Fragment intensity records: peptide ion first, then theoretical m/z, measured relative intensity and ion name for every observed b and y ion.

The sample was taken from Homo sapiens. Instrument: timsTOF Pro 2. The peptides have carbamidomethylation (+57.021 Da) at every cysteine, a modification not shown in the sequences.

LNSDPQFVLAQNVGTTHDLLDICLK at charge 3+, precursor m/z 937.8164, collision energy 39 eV
```
- 228.134,"0.541" (b(2))
- 315.166,"0.792" (b(3))
- 420.228,"0.934" (y(3))
- 430.193,"0.844" (b(4))
- 533.312,"0.938" (y(4))
- 614.324,"0.493" (y(10)(2+))
- 655.305,"0.427" (b(6))
- 693.358,"0.228" (y(12)(2+))
- 799.914,"0.417" (y(14)(2+))
- 802.373,"0.763" (b(7))
- 863.943,"0.043" (y(15)(2+))
- 874.507,"0.166" (y(7))
- 899.462,"0.412" (y(16)(2+))
- 901.441,"0.318" (b(8))
- 956.004,"0.934" (y(17)(2+))
- 969.471,"0.441" (b(18)(2+))
- 1005.538,"0.564" (y(18)(2+))
- 1014.525,"0.555" (b(9))
- 1079.072,"1.000" (y(19)(2+))
- 1126.593,"0.109" (y(9))
- 1143.102,"0.375" (y(20)(2+))
- 1191.628,"0.962" (y(21)(2+))
- 1227.640,"0.545" (y(10))
- 1249.141,"0.412" (y(22)(2+))
- 1276.626,"0.336" (b(23)(2+))
- 1292.657,"0.327" (y(23)(2+))
- 1328.688,"0.194" (y(11))
- 1349.679,"0.246" (y(24)(2+))
- 1385.709,"0.336" (y(12))
- 1484.778,"0.474" (y(13))
```

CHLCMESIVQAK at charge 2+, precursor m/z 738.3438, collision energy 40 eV
```
- 298.097,"1.000" (b(2))
- 346.208,"0.482" (y(3))
- 445.277,"0.777" (y(4))
- 571.212,"0.402" (b(4))
- 774.436,"0.241" (y(7))
- 905.476,"0.281" (y(8))
- 918.327,"0.438" (b(7))
- 1031.411,"0.433" (b(8))
- 1065.507,"0.428" (y(9))
- 1130.479,"0.402" (b(9))
- 1178.591,"0.683" (y(10))
```

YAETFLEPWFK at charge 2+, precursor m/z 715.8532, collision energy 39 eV
```
- 235.108,"0.178" (b(2))
- 294.181,"0.156" (y(2))
- 364.150,"0.210" (b(3))
- 465.198,"0.127" (b(4))
- 480.261,"0.179" (y(3))
- 577.313,"1.000" (y(4))
- 612.266,"0.146" (b(5))
- 706.356,"0.454" (y(5))
- 819.440,"0.401" (y(6))
- 854.393,"0.127" (b(7))
- 966.508,"0.352" (y(7))
- 1067.556,"0.392" (y(8))
- 1137.525,"0.059" (b(9))
- 1196.599,"0.214" (y(9))
- 1267.636,"0.102" (y(10))
```